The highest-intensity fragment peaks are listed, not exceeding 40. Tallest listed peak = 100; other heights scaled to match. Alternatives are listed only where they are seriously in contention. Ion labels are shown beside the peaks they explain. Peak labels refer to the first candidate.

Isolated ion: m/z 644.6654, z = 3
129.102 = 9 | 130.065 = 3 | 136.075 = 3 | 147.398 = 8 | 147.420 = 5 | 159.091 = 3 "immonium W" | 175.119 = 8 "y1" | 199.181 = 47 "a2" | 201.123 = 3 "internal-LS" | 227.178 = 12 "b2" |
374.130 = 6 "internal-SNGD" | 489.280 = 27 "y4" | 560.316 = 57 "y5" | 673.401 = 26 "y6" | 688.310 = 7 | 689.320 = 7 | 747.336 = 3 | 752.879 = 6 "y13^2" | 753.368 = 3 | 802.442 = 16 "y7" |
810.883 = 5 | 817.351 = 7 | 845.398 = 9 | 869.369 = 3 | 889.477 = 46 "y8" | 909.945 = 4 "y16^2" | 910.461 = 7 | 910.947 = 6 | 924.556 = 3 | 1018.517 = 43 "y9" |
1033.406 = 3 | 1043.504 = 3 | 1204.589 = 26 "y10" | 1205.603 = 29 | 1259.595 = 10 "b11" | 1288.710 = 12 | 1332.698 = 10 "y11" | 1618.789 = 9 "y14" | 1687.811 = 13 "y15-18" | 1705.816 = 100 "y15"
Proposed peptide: LLSNGDKWESEIASNIR
P(correct): 99%
Modifications: none
Molecular formula: C83H134N24O29
Error: -0.3 ppm
Share of listed intensity explained: 78%
Backbone bonds with an ion: 13 of 16
Protein match: NADH-ubiquinone oxidoreductase subunit 8-like (LOC113494795, A0A7E5VL98)
Position in protein: 200-216
Protein's organism: Trichoplusia ni
Order taken from the database: G5-D6, S14-I16

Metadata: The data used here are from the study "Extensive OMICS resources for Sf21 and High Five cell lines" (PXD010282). Species in the dataset: Spodoptera frugiperda and Trichoplusia ni. Recorded for this sample: strain: High Five; material: cells; extract: tryptic peptides, high pH reversed-phase prefractionated; method: MaxQuant Andromeda peak list, HCD FTMS. Proteolytic enzyme: trypsin. The software merged each recognised isotope cluster into one peak at charge 1.